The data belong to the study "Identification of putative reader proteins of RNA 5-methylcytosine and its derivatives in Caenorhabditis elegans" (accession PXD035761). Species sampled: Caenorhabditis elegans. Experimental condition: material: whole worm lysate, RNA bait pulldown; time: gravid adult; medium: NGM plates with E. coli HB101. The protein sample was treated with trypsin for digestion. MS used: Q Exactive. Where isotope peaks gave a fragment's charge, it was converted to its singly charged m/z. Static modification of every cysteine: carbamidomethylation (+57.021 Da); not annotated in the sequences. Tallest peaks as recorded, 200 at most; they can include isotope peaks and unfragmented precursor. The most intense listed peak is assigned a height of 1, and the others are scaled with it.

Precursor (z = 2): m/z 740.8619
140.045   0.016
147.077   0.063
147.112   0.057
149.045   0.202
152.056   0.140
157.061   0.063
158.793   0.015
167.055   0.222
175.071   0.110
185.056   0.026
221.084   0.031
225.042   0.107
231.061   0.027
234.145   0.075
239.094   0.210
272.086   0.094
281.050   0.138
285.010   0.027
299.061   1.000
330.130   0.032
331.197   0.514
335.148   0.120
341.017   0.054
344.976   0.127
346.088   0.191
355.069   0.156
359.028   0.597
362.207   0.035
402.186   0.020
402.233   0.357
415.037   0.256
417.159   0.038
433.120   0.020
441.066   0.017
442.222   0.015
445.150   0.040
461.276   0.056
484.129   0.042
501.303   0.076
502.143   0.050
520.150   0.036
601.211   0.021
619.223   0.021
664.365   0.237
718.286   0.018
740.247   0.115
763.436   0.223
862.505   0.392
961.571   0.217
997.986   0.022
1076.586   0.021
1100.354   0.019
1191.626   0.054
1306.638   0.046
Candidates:
1. SSDN[+0.9840]DVVVYVAPSK [0.99]
Modified residues: deamidation on N4 | Formula: C64H101N15O25 | Calculated mass: 1479.7093 Da | Precursor mass error: -0.0 ppm | From protein: Uncharacterized helicase C28H8.3 (C28H8.3, Q09475) | Residues: 826-839 | Taxon: Caenorhabditis elegans
Peak annotations:
mz,ion
331.197,y3
862.505,y8
402.233,y4
664.365,y6
763.436,y7
961.571,y9
346.088,int(DN[+0.9840]D)
175.071,b2
272.086,b3-18
501.303,y5
234.145,y2
157.061,b2-18
147.077,a2
147.112,y1
461.276,int(VVVY)
1191.626,y11
502.143,b5-18
1306.638,y12
520.150,b5
362.207,int(VVY)
330.130,int(N[+0.9840]DV)
231.061,int(DN[+0.9840])
601.211,b6-18
1076.586,y10
619.223,b6
433.120,int(SDN[+0.9840]D)
718.286,b7